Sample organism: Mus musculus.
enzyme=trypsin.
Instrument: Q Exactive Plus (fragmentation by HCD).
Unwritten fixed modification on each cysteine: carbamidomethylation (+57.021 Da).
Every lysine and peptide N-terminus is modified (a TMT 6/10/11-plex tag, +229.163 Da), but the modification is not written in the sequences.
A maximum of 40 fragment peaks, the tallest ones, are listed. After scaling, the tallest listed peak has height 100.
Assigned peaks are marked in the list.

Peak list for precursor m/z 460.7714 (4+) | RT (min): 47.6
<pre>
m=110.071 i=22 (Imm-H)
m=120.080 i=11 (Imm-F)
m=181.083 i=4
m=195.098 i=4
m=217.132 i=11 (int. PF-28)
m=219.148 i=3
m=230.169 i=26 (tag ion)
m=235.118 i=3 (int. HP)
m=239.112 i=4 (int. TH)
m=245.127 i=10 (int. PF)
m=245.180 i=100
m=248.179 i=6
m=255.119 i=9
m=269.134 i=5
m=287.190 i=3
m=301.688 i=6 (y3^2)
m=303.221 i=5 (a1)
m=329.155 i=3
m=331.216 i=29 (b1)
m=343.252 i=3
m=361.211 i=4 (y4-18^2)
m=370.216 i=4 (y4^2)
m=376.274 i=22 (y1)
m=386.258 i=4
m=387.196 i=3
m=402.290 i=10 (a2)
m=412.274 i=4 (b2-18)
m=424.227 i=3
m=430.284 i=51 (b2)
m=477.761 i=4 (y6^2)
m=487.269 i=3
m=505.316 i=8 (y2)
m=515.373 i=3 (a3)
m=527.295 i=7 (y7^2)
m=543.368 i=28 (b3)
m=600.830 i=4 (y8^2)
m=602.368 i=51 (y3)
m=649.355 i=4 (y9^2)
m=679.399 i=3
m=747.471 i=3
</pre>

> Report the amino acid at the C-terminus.
K (lysine).

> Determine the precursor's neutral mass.
The neutral mass is 1839.056 Da, from (m/z − 1.00728) × 4.

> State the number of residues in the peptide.
Length: 12 residues.

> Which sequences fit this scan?
TVLPFVNTHPEK
Certainty: 0.99
Other possibilities: none

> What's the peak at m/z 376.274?
m/z 376.274 is labelled y1, which refers to the last residue (K), charge 1+.

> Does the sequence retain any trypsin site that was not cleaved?
It has none.

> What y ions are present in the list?
y1, y2, y3, y4, y6, y7, y8 and y9.

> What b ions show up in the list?
b1, b2 and b3.